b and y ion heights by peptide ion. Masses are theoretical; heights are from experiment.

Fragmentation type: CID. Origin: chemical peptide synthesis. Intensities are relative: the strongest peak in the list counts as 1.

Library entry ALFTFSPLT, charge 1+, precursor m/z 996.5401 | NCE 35
<pre>
330.202 0.12 y3
417.234 0.27 y4
433.245 0.04 b4
564.303 0.11 y5
580.313 0.14 b5
665.350 0.15 y6
667.345 1.00 b6
764.398 0.14 b7
812.419 0.26 y7
877.482 0.85 b8
</pre>

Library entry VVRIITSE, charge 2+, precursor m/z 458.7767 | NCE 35
<pre>
148.060 0.18 y1
199.144 0.09 b2
235.092 0.42 y2
336.140 0.58 y3
341.734 0.02 b6 2+
355.245 0.15 b3
385.250 0.07 b7 2+
449.224 0.57 y4
468.329 0.07 b4
562.308 0.11 y5
581.413 1.00 b5
682.461 0.60 b6
718.409 0.24 y6
769.493 0.35 b7
</pre>

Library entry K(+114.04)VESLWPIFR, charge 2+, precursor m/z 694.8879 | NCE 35
<pre>
322.187 0.10 y2
342.214 0.15 b2
416.247 0.03 y6 2+
429.229 0.05 b6 2+
435.271 0.05 y3
459.763 0.02 y7 2+
471.256 0.22 b3
477.756 0.02 b7 2+
532.324 1.00 y4
534.298 0.02 b8 2+
558.288 0.09 b4
573.819 0.03 y9 2+
671.372 0.46 b5
718.404 0.59 y5
831.488 0.14 y6
857.452 0.60 b6
918.520 0.33 y7
954.504 0.02 b7
1047.562 0.54 y8
1067.588 0.08 b8
1146.631 0.03 y9
1214.657 0.05 b9
</pre>

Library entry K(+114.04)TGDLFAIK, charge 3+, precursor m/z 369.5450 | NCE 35
<pre>
130.602 0.01 y2 2+
147.113 0.07 y1
166.121 0.05 y3 2+
172.600 0.03 b2 2+
201.111 0.01 b3 2+
239.655 0.45 y4 2+
258.624 0.07 b4 2+
260.197 0.17 y2
296.197 0.18 y5 2+
315.166 0.21 b5 2+
331.234 1.00 y3
344.193 0.15 b2
353.710 0.09 y6 2+
382.221 0.11 y7 2+
388.701 0.33 b6 2+
401.214 0.06 b3
424.219 0.17 b7 2+
432.745 0.15 y8 2+
478.302 0.55 y4
480.761 0.05 b8 2+
516.241 0.25 b4
591.386 0.09 y5
629.325 0.33 b5
706.413 0.03 y6
763.435 0.04 y7
776.394 0.01 b6
847.431 0.02 b7
</pre>

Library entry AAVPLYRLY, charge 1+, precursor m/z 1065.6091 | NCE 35
<pre>
451.266 0.05 y3
452.287 0.03 b5
614.330 0.07 y4
615.350 0.10 b6
727.414 0.02 y5
771.451 1.00 b7
824.466 0.37 y6
884.535 0.35 b8
923.535 0.06 y7
994.572 0.02 y8
</pre>

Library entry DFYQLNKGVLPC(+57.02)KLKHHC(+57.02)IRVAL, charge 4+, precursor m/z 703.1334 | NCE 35
<pre>
263.103 0.02 b2
426.166 0.02 b3
434.745 0.13 y7 2+
458.309 0.01 y4
483.738 0.02 b8 2+
503.274 0.09 y8 2+
512.287 0.02 y12 3+
533.272 0.02 b9 2+
544.638 0.54 y13 3+
554.225 0.02 b4
567.322 0.02 y9 2+
571.393 0.03 y5
582.332 0.13 y14 3+
589.814 0.02 b10 2+
623.864 0.03 y10 2+
634.362 0.03 y16 3+
638.340 0.30 b11 2+
648.017 0.01 b16 3+
667.309 0.04 b5
677.061 0.02 y17 3+
687.911 0.07 y11 2+
693.703 0.05 b17 3+
715.075 0.05 y18 3+
731.423 0.08 y6
747.047 0.03 b18 3+
752.770 0.18 y19 3+
767.927 0.06 y12 2+
784.742 0.01 b19 3+
795.456 0.20 y20 3+
816.453 1.00 y13 2+
838.945 0.04 b14 2+
849.810 0.33 y21 3+
868.482 0.05 y7
869.798 0.03 b21 3+
872.995 0.13 y14 2+
893.477 0.01 b22 3+
902.993 0.09 b15 2+
909.446 0.02 b7
922.529 0.02 y15 2+
951.040 0.11 y16 2+
966.468 0.06 b8
971.522 0.03 b16 2+
1005.541 0.04 y8
1015.087 0.02 y17 2+
1065.536 0.14 b9
1072.109 0.01 y18 2+
1178.620 0.06 b10
</pre>

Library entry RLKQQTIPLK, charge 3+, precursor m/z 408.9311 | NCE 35
<pre>
130.602 0.35 y2 2+
147.113 0.47 y1
260.197 0.08 y2
263.677 0.09 b4 2+
270.192 0.24 b2
327.706 0.06 b5 2+
357.250 0.85 y3
378.230 0.05 b6 2+
398.287 0.57 b3
414.253 0.03 y7 2+
434.772 0.40 b7 2+
470.334 0.28 y4
478.300 0.03 y8 2+
483.298 1.00 b8 2+
526.346 0.58 b4
534.842 0.02 y9 2+
539.840 0.71 b9 2+
571.381 0.33 y5
654.405 0.07 b5
699.440 0.11 y6
755.452 0.02 b6
827.499 0.02 y7
868.536 0.19 b7
965.589 0.03 b8
</pre>

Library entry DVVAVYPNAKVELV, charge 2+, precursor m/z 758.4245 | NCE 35
<pre>
231.170 0.02 y2
314.171 0.03 b3
385.208 0.08 b4
484.277 0.12 b5
578.822 0.02 b11 2+
587.376 0.02 y5
601.843 0.02 y11 2+
643.343 0.23 b12 2+
647.340 0.13 b6
651.377 0.05 y12 2+
699.885 1.00 b13 2+
869.509 0.19 y8
929.473 0.02 b9
1032.572 0.21 y9
1057.568 0.05 b10
1131.641 0.04 y10
1156.636 0.07 b11
1202.678 0.03 y11
1285.679 0.17 b12
</pre>

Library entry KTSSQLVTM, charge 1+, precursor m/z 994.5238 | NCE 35
<pre>
404.214 0.02 b4
463.258 0.02 y4
532.273 0.07 b5
591.317 0.02 y5
645.357 0.22 b6
744.425 1.00 b7
765.381 0.01 y7
845.473 0.45 b8
866.429 0.02 y8
</pre>

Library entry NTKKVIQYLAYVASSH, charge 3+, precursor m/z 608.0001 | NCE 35
<pre>
216.098 0.04 b2
243.109 0.06 y2
330.141 0.13 y3
332.158 0.03 y6 2+
344.193 0.01 b3
367.677 0.02 y7 2+
401.178 0.34 y4
406.753 0.03 b7 2+
424.219 0.02 y8 2+
472.288 0.04 b4
488.285 0.09 b8 2+
500.246 0.45 y5
505.751 0.04 y9 2+
544.827 0.37 b9 2+
569.780 0.04 y10 2+
571.356 0.38 b5
580.345 0.37 b10 2+
626.322 0.03 y11 2+
661.877 0.24 b11 2+
663.310 0.88 y6
675.856 0.03 y12 2+
684.440 0.12 b6
711.411 0.24 b12 2+
734.347 1.00 y7
739.904 0.05 y13 2+
746.930 0.21 b13 2+
790.446 0.08 b14 2+
803.951 0.20 y14 2+
812.499 0.13 b7
833.962 0.14 b15 2+
847.431 0.27 y8
854.475 0.03 y15 2+
975.562 0.06 b8
1010.494 0.16 y9
1088.646 0.02 b9
1159.683 0.02 b10
</pre>

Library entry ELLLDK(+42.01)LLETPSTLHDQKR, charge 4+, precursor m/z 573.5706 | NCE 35
<pre>
243.134 0.04 b2
342.183 0.02 y5 2+
356.218 0.02 b3
361.196 0.04 y9 3+
377.721 0.02 b6 2+
394.879 0.06 y10 3+
434.263 0.05 b7 2+
437.893 0.06 y11 3+
469.302 0.10 b4
475.588 0.28 y12 3+
490.805 0.16 b8 2+
492.765 0.02 y8 2+
513.283 0.26 y13 3+
541.291 0.28 y9 2+
546.299 0.10 y4
555.326 0.22 b9 2+
582.661 0.02 b15 3+
591.815 0.43 y10 2+
605.850 0.06 b10 2+
608.327 0.53 y15 3+
646.021 0.37 y16 3+
656.336 1.00 y11 2+
683.716 0.19 y17 3+
697.893 0.02 b12 2+
712.878 0.47 y12 2+
754.435 0.12 b6
769.420 0.05 y13 2+
867.519 0.20 b7
980.603 0.02 b8
</pre>

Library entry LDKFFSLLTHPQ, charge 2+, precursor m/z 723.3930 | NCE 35
<pre>
244.129 0.03 y2
354.706 0.03 y6 2+
357.213 0.11 b3
381.188 0.72 y3
426.237 0.06 b7 2+
482.236 0.92 y4
482.779 0.17 b8 2+
504.282 0.44 b4
545.290 0.03 y9 2+
595.320 0.47 y5
601.832 0.11 b10 2+
609.338 0.81 y10 2+
650.358 0.19 b11 2+
651.350 0.61 b5
666.851 0.28 y11 2+
708.404 0.47 y6
738.382 0.14 b6
795.436 0.64 y7
851.466 0.44 b7
942.504 0.67 y8
964.550 1.00 b8
1065.598 0.81 b9
1089.573 0.53 y9
1202.657 0.06 b10
</pre>

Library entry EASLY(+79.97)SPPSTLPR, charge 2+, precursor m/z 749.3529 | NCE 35
<pre>
272.172 0.24 y2
288.119 0.01 b3
384.224 0.04 y7 2+
385.256 0.12 y3
401.203 0.02 b4
486.303 0.06 y4
549.255 0.02 y9 2+
573.336 0.04 y5
605.797 0.21 y10 2+
644.233 0.12 b5
649.313 0.41 y11 2+
670.388 0.13 y6
684.832 0.04 y12 2+
731.265 0.47 b6
767.441 1.00 y7
828.318 0.02 b7
854.473 0.71 y8
925.370 0.01 b8
1012.402 0.01 b9
1097.503 0.38 y9
1113.450 0.04 b10
1210.587 0.05 y10
1226.534 0.14 b11
1297.619 0.01 y11
</pre>

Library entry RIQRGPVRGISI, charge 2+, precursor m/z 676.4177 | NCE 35
<pre>
219.134 0.03 y2
371.235 0.15 y7 2+
389.239 0.03 y4
398.251 0.10 b3
404.251 0.03 b7 2+
477.796 0.09 y9 2+
482.302 0.22 b8 2+
510.812 0.06 b9 2+
545.341 0.54 y5
554.352 0.16 b4
567.354 0.13 b10 2+
598.367 0.37 y11 2+
610.870 0.25 b11 2+
611.374 1.00 b5
644.409 0.19 y6
798.483 0.29 y8
807.495 0.03 b7
954.584 0.01 y9
1082.643 0.03 y10
1195.727 0.04 y11
</pre>